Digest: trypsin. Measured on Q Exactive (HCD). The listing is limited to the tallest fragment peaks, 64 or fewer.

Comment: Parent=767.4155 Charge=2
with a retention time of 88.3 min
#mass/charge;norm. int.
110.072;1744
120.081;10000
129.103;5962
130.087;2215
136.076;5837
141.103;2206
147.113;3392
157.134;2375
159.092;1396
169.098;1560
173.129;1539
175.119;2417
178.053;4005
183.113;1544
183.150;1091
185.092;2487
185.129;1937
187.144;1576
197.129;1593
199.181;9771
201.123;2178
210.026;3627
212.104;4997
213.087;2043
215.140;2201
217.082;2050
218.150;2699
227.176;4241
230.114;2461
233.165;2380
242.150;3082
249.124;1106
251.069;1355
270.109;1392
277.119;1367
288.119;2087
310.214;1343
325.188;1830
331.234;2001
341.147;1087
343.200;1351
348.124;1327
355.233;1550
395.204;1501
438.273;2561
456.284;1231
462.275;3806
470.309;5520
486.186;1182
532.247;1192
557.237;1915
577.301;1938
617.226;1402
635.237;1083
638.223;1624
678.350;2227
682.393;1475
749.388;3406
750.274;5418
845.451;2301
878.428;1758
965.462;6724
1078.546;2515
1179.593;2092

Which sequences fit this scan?
LLQTLSEATDMLAK
Estimated confidence: secure, 99%

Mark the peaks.
| m/z | ion |
|---|---|
| 199.181 | a2 |
| 965.462 | y9 |
| 129.103 | y1-H2O |
| 227.176 | b2 |
| 462.275 | y4 |
| 749.388 | y7 |
| 147.113 | y1 |
| 218.150 | y2 |
| 438.273 | b4-H2O |
| 1078.546 | y10 |
| 678.350 | y6 |
| 130.087 | y1-NH3 |
| 201.123 | y2-NH3 |
| 1179.593 | y11 |
| 288.119 | internal-SEA |
| 331.234 | y3 |
| 577.301 | y5 |
| 325.188 | internal-LQT-H2O |
| 878.428 | y8 |
| 355.233 | b3 |
| 270.109 | internal-SEA-H2O |
| 343.200 | internal-LQT |
| 348.124 | internal-TDM |
| 456.284 | b4 |

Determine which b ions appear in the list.
b2, b3 and b4.